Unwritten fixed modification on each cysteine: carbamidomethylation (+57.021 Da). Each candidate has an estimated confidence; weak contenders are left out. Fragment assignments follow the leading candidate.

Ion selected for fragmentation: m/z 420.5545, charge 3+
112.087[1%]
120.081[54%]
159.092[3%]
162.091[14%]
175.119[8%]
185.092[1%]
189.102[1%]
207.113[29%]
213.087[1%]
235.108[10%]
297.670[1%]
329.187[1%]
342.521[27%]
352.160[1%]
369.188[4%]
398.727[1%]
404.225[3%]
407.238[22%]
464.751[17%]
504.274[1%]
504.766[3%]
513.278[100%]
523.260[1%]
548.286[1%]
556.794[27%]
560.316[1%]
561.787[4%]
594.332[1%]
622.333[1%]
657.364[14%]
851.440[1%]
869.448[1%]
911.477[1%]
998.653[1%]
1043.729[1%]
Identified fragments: 175.119 y1; 404.225 y3; 560.316 y5; 657.364 y6; 329.187 y6++; 407.238 y7++; 464.751 y8++; 513.278 y9++; 342.521 y9+++; 556.794 y10++; 235.108 b2; 398.727 y7-NH3++; 911.477 y8-NH3; 504.274 y9-H2O++; 504.766 y9-NH3++; 207.113 a2; 185.092 internal SP; 213.087 internal PD; 369.188 internal PDR; 523.260 internal PDRPG; 622.333 internal PDRPGV; 112.087 immonium R-NH3; 120.081 immonium F
Candidate sequences:
#1 FSPDRPGVTQR | confident, 99%
Modified residues: none | Chemical formula: C54H86N18O17 | Theoretical neutral mass: 1258.6418 Da | Protein: Nuclear receptor subfamily 1 group I member 3 (NR1I3, Q14994) | Residues: 272-282 | Species: Homo sapiens

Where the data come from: The sample material stems from Homo sapiens. Which fragmentation method? HCD.